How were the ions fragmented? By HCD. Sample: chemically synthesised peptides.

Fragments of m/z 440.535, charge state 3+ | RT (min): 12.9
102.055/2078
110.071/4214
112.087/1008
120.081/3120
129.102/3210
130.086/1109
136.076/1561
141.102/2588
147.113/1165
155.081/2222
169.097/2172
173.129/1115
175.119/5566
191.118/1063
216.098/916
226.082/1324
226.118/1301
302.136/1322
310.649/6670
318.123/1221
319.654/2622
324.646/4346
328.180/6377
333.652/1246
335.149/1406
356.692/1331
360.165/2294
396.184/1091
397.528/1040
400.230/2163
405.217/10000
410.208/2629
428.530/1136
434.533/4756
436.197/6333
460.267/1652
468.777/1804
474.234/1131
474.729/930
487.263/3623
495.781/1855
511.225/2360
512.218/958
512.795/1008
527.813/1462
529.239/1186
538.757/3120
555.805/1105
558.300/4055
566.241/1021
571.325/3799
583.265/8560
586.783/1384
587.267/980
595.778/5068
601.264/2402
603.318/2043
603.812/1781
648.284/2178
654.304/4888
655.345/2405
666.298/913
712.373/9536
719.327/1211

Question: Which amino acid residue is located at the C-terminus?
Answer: Arginine, symbol R.

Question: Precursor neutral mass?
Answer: From (m/z − 1.00728) × 3 we get 1318.583 Da.

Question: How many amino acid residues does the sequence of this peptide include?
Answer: 10 residues in total.

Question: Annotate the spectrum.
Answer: a1+ = 102.055, imm(H) = 110.071, imm(R-NH3) = 112.087, imm(F) = 120.081, y1+ = 175.119, a2+ = 216.098, b2-H2O+ = 226.082, y2-NH3+ = 318.123, b5-H2O++ = 324.646, b5++ = 333.652, y2+ = 335.149, b6-H2O++ = 360.165, y6++ = 396.184, p-H2O+++ = 434.533, y3+ = 436.197, y7++ = 474.234, b4-H2O+ = 511.225, b4+ = 529.239, y8++ = 538.757, y4-NH3+ = 566.241, y4+ = 583.265, y9-NH3++ = 587.267, y9++ = 595.778, b5-H2O+ = 648.284, y5+ = 654.304, b5+ = 666.298, b6-H2O+ = 719.327

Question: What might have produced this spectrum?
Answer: ENERHAFTC[Carbamidomethyl]R
Confidence: near certain, 99%

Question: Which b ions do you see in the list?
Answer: b4 and b5.

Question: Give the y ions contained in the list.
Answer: y1, y2, y3, y4, y5, y6, y7, y8 and y9.

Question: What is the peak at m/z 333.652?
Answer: m/z 333.652 is due to b5++, that is, the first 5 residues (ENERH), charge 2+.